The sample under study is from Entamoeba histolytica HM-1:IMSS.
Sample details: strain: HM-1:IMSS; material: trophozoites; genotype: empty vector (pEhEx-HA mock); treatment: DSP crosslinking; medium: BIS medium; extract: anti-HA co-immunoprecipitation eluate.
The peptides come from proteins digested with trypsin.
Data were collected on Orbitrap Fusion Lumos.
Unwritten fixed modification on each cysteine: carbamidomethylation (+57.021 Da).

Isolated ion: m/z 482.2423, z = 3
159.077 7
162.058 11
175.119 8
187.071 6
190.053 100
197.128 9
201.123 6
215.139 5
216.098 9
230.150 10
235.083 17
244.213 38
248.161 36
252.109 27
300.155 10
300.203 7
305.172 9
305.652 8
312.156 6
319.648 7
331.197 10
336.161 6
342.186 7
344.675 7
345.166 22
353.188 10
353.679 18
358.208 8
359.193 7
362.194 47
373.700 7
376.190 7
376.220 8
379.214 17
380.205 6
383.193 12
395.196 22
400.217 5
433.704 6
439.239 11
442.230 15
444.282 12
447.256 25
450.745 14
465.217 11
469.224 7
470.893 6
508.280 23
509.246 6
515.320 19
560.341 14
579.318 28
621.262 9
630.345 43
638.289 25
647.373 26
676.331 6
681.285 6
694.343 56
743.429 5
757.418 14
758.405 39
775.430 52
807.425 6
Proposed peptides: {"NHKEEIDALM[+15.9949]TK": "almost certain"}
Modifications: oxidation on M10
Formula: C60H101N17O22S
Error: +1.6 ppm
Protein match: Uncharacterized protein (EHI_096340, C4LWE7)
Location: 43-54
Taxon: Entamoeba histolytica
Peaks accounted for:
159.077 7 ?
162.058 11 ?
175.119 8 ?
187.071 6 ?
190.053 100 ?
197.128 9 ?
201.123 6 ?
215.139 5 ?
216.098 9 ?
230.150 10 y2-H2O
235.083 17 b2-NH3
244.213 38 ?
248.161 36 y2
252.109 27 b2
300.155 10 int. IDA
300.203 7 ?
305.172 9 ?
305.652 8 ?
312.156 6 ?
319.648 7 b5^2
331.197 10 y3-CH4SO
336.161 6 ?
342.186 7 ?
344.675 7 ?
345.166 22 ?
353.188 10 ?
353.679 18 ?
358.208 8 ?
359.193 7 ?
362.194 47 b3-H2O
373.700 7 ?
376.190 7 b6^2
376.220 8 ?
379.214 17 ?
380.205 6 b3
383.193 12 ?
395.196 22 y3
400.217 5 ?
433.704 6 b7^2
439.239 11 ?
442.230 15 ?
444.282 12 y4-CH4SO
447.256 25 ?
450.745 14 ?
465.217 11 ?
469.224 7 b8^2
470.893 6 ?
508.280 23 y4
509.246 6 b4
515.320 19 y5-CH4SO
560.341 14 ?
579.318 28 y5
621.262 9 b5-NH3
630.345 43 y6-CH4SO
638.289 25 b5
647.373 26 ?
676.331 6 y6-H2O
681.285 6 ?
694.343 56 y6
743.429 5 y7-CH4SO
757.418 14 ?
758.405 39 ?
775.430 52 ?
807.425 6 y7